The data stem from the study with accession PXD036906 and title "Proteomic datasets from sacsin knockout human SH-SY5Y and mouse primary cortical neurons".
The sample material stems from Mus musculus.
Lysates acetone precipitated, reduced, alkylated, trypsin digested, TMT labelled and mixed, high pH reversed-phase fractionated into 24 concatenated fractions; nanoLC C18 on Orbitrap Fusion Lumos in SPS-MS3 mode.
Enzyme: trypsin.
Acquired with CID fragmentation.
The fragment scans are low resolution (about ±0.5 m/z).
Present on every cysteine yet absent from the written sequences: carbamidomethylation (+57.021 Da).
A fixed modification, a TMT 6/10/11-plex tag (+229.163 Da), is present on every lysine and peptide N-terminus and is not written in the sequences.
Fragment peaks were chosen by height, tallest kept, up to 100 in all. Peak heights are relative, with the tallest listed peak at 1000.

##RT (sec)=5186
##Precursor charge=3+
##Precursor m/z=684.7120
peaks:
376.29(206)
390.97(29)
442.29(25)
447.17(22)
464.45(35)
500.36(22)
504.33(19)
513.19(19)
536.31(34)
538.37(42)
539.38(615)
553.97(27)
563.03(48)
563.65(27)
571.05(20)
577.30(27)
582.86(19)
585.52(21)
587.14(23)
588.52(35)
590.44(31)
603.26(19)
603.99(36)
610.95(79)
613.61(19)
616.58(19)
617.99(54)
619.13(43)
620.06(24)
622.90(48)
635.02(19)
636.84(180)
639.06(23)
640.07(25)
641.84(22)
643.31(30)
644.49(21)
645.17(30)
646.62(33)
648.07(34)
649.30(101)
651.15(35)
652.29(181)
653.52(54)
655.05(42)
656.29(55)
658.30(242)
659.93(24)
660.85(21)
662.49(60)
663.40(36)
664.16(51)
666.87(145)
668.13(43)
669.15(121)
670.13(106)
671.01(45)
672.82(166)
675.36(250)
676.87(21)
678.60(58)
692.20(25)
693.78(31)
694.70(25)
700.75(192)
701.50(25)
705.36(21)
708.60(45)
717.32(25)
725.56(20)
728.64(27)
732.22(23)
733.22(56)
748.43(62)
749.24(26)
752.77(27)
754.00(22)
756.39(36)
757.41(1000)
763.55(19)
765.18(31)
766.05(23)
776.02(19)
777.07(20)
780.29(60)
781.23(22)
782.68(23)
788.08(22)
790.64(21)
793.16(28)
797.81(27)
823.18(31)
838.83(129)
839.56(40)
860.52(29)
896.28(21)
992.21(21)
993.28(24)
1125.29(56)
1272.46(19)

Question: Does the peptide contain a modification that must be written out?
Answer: No, none to report.

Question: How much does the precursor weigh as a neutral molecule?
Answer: M = (m/z − 1.00728) × 3 = 2051.114 Da.

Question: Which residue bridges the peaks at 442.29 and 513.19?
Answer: They sit 70.90 apart, and that matches alanine (A) (residue mass 71.04).

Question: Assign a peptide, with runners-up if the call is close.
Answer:
* LVAGYYNDFQIYK	secure

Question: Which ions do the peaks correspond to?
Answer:
- y1, 376.29
- b2, 442.29
- b3, 513.19
- y2, 539.38
- b9(2+), 636.84
- y3, 652.29
- b10(2+), 700.75
- b11(2+), 757.41
- y4, 780.29
- y4 iso1, 781.23
- b12(2+), 838.83
- b6, 896.28
- b9, 1272.46